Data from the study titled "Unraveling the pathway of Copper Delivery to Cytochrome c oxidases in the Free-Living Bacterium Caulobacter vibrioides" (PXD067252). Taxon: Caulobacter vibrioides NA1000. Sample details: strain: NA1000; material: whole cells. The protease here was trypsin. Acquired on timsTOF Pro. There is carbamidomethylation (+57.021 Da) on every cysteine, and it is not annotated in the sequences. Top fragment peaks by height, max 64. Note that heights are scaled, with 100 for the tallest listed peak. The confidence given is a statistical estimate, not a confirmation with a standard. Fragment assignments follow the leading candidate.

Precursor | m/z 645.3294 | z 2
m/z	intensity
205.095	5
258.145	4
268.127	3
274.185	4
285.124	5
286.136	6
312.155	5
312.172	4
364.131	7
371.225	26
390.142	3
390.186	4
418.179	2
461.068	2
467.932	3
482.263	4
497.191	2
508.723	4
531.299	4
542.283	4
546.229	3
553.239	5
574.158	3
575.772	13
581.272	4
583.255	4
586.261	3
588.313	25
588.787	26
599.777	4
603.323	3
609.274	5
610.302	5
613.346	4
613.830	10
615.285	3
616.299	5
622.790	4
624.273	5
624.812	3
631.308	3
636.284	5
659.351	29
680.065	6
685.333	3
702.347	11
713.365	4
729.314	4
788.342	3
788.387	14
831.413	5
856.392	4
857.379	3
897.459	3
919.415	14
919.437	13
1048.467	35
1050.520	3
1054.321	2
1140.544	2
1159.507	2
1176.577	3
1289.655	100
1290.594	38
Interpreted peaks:
274.185 → y2+
371.225 → b3+
531.299 → y5+
588.313 → y6+
588.787 → y11++
631.308 → b5+
659.351 → y7+
685.333 → b6-NH3+
702.347 → b6+
788.387 → y8+
919.437 → y9+
1048.467 → y10+
1176.577 → y11+
1289.655 → parent+
Suggested sequence: IKEMEAGAGEVR
Assignment confidence: secure
Share of listed intensity explained: 54% | Backbone bonds with an ion: 8 of 11 | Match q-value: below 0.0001 | Organism: Caulobacter vibrioides | Order not fixed by the main ion series: A8-E10, V11-R12